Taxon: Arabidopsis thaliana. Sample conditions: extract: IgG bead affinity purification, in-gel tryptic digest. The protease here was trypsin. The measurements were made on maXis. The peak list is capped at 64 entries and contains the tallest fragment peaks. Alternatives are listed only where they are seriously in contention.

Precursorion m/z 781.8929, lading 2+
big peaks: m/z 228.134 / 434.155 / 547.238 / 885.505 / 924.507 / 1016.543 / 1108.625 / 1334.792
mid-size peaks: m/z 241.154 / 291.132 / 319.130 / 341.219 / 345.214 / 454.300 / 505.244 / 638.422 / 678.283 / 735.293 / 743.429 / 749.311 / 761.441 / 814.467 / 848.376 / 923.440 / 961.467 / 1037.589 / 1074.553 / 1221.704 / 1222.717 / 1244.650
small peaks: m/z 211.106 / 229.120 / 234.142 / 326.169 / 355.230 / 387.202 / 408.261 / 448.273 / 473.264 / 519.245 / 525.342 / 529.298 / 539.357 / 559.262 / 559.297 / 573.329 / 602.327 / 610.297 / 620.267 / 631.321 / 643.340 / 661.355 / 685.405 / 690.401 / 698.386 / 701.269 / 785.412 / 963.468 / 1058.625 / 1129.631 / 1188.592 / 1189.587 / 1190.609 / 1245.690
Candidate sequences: {"GAVFNLLLDDGWDK": 0.90}
PTMs: none
Molecular formula: C72H107N17O22
Monoisotopic mass: 1561.7777 Da
Bond coverage: 8 of 13
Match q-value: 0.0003
Peak annotations:
ion	m/z
b_3	228.134
y_4	505.244
b_6	602.327
y_5	620.267
b_7-NH3	698.386
y_6	735.293
y_7	848.376
y_8	961.467
y_9	1074.553
y_10	1188.592
y_10 isotope	1189.587
Further peaks fit a co-eluting peptide: VQILALYALETLSK, 2+, precursor 781.46. Ions: b_3 341.219, y_4 448.273, b_4 454.300, b_5 525.342, b_6 638.422, y_6 690.401, y_7 761.441, y_8 924.507, y_9 1037.589, y_10 1108.625, y_11 1221.704, y_12 1334.792